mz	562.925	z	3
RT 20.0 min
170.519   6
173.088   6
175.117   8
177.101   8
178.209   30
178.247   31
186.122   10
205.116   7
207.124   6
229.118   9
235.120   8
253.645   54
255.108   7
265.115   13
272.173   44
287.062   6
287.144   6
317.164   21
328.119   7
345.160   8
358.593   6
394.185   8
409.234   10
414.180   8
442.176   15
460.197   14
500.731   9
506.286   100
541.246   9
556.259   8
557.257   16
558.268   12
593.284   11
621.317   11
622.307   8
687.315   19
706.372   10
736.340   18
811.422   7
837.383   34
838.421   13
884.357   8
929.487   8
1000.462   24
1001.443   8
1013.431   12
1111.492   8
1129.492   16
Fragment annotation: 175.117 (y1 +R) | 272.173 (y2 +P) | 409.234 (y3 +H) | 205.116 (y3++) | 506.286 (y4 +P) | 253.645 (y4++) | 621.317 (y5 +D) | 736.340 (y6 +D) | 837.383 (y7 +T) | 1000.462 (y8 +Y) | 500.731 (y8++) | 1129.492 (y9 +E) | 345.160 (b4) | 558.268 (b6 +NV) | 687.315 (b7 +E) | 1111.492 (y9-H2O) | 442.176 (b5-NH3) | 541.246 (b6-NH3) | 177.101 (a2) | 317.164 (a4) | 557.257 (parent-NH3+++) | 207.124 (internal PH-CO) | 229.118 (internal VE) | 235.120 (internal PH) | 255.108 (internal S(-h2o)AN)
Peptide call: GFS(-h2o)ANVEYTDDPHPR (leaning, 80%); anything else (doubtful, 20%)
Observed mass: 1685.753 Da

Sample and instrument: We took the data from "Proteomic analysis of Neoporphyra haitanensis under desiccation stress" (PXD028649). The biological material was derived from Pyropia haitanensis. Proteins were proteolysed with trypsin. Run on Orbitrap Fusion Lumos, fragmented with HCD.